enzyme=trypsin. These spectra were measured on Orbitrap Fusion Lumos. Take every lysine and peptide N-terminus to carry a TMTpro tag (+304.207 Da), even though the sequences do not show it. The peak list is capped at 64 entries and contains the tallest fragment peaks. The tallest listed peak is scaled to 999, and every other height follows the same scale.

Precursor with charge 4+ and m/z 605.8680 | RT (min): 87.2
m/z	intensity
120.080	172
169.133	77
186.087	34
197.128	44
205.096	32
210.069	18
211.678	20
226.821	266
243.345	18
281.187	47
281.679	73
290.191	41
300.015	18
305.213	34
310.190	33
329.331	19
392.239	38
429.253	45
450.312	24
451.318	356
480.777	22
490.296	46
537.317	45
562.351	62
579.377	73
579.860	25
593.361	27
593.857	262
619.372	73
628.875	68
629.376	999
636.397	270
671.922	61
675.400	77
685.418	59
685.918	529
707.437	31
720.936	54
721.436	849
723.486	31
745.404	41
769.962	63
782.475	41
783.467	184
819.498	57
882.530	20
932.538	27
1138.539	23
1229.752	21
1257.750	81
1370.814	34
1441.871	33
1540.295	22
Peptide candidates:
1) QLREELLAIAPVFGQK	confident, 99%
PTMs: only the fixed ones | Formula: C99[13C]14H188N24[15N]4O29 | Mass error: -0.8 ppm | Share of listed intensity explained: 81% | Cleavages seen: 11 of 15 | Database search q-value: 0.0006 | Measured neutral mass: 2419.443 Da | Order taken from the database: Q1-E5
Fragment ions:
- b8^2+, 629.38
- b10^2+, 721.44
- b9^2+, 685.92
- y1, 451.32
- y3, 636.40
- b7^2+, 593.86
- y4, 783.47
- immonium F, 120.08
- b8, 1257.75
- int PV-28, 169.13
- y2, 579.38
- y2-17^2+, 281.68
- y3-17, 619.37
- b11^2+, 769.96
- y2-17, 562.35
- b12^2+, 819.50
- y6^2+, 490.30
- b6^2+, 537.32
- int PV, 197.13
- y2^2+, 290.19
- y4^2+, 392.24
- int GQ, 186.09
- b9, 1370.81
- tag ion, 305.21
- y3-17^2+, 310.19
- b10, 1441.87
- int FG, 205.10
- b5^2+, 480.78
- a8, 1229.75
- y5, 882.53